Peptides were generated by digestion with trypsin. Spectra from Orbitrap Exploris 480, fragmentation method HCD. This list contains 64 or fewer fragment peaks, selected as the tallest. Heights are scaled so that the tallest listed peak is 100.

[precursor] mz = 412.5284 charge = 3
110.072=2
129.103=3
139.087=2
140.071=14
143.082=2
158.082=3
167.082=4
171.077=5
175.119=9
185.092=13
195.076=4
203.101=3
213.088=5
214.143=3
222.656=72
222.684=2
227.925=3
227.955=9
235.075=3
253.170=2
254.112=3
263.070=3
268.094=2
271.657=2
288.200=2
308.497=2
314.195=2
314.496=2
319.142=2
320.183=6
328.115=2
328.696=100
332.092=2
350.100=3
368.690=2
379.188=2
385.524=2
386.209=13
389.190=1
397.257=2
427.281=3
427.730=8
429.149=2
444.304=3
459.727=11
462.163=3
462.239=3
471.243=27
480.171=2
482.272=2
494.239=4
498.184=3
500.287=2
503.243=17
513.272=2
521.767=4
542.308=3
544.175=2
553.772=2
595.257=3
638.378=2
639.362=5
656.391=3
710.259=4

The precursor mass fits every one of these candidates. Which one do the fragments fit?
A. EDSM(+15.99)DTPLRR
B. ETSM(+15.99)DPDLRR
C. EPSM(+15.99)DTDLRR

Answer: B (ETSM(+15.99)DPDLRR). Count of matched b and y ions: 4 for A, 9 for B and 4 for C.

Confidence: near certain, 99%
Fragment assignments:
mz,ion
175.119,y1+
444.304,y3+
222.656,y3++
656.391,y5+
328.696,y5++
386.209,y6++
459.727,y7++
503.243,y8++
553.772,y9++
314.195,y2-NH3+
427.281,y3-NH3+
214.143,y3-NH3++
542.308,y4-NH3+
271.657,y4-NH3++
638.378,y5-H2O+
639.362,y5-NH3+
320.183,y5-NH3++
427.730,y7-CH4SO++
471.243,y8-CH4SO++
494.239,y8-H2O++
521.767,y9-CH4SO++
213.088,b2-H2O+
203.101,a2+
235.075,int(SM(+15.99))
263.070,int(M(+15.99)D)
328.115,int(DPD)
332.092,int(SM(+15.99)D-H2O)
350.100,int(SM(+15.99)D)
482.272,int(PDLR)